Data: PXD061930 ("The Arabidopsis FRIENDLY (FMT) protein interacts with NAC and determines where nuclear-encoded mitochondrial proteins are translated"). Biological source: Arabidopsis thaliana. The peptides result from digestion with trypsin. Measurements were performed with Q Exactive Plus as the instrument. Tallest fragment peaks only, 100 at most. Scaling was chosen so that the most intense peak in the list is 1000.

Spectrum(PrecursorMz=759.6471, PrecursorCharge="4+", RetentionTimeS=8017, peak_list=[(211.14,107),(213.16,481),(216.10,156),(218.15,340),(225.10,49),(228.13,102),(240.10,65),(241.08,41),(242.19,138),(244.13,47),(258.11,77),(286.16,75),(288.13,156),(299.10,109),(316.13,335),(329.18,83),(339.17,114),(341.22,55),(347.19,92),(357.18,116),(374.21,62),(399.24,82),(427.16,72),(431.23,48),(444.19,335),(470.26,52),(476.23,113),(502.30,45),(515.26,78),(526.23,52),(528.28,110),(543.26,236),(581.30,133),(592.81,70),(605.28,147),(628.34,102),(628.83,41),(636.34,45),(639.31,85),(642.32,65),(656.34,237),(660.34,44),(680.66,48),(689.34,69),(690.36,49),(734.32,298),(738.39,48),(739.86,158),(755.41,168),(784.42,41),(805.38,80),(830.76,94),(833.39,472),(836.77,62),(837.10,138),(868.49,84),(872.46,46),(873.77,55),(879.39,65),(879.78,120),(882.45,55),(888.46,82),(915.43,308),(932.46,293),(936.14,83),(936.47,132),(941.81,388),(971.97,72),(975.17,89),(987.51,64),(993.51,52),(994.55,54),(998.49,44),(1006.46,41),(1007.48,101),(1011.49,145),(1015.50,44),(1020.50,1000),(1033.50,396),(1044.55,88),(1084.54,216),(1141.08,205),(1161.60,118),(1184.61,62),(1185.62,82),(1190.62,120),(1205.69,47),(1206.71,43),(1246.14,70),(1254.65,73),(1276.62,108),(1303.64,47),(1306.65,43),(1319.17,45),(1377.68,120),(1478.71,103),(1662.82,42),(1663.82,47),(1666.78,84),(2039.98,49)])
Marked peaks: y2 218.15; y3 347.19; y4 476.23; y5 605.28; y6 734.32; y7 833.39; y8 932.46; y9 1033.50; y10 1161.60; y10++ 581.30; y11 1276.62; y12 1377.68; y12++ 689.34; y13 1478.71; y13++ 739.86; y14++ 805.38; y15 1666.78; y16++ 915.43; y17++ 971.97; y18 2039.98; y18++ 1020.50; y18+++ 680.66; y19++ 1084.54; y20++ 1141.08; y21++ 1190.62; y22++ 1254.65; y22+++ 836.77; y23++ 1319.17; y23+++ 879.78; y24+++ 941.81; b2 213.16; b3 399.24; b4 528.28; b5 656.34; b6 755.41; b7 868.49; y3-H2O 329.18; y9-H2O 1015.50; y18-H2O++ 1011.49; y22-NH3++ 1246.14; b5-NH3 639.31; b6-NH3 738.39; a5 628.34; int(PL) 211.14; int(QV) 228.13; int(EQ-H2O) 240.10; int(LK) 242.19; int(DK) 244.13; int(EQ) 258.11; int(VW) 286.16; int(WE-CO) 288.13; int(WE) 316.13; int(EQV-H2O) 339.17; int(QVL) 341.22; int(EQV) 357.18; int(PLY) 374.21; int(PLYG) 431.23; int(WEQ) 444.19; int(EQVL) 470.26; int(KPLY) 502.30; int(VWEQ) 543.26; y22+++ iso1 837.10
Top candidate: LVWEQVLKPLYGMTTDKTVVEEEEAK
Posterior probability: 0.99
Also possible: -
Mods: none
Intensity explained: 80%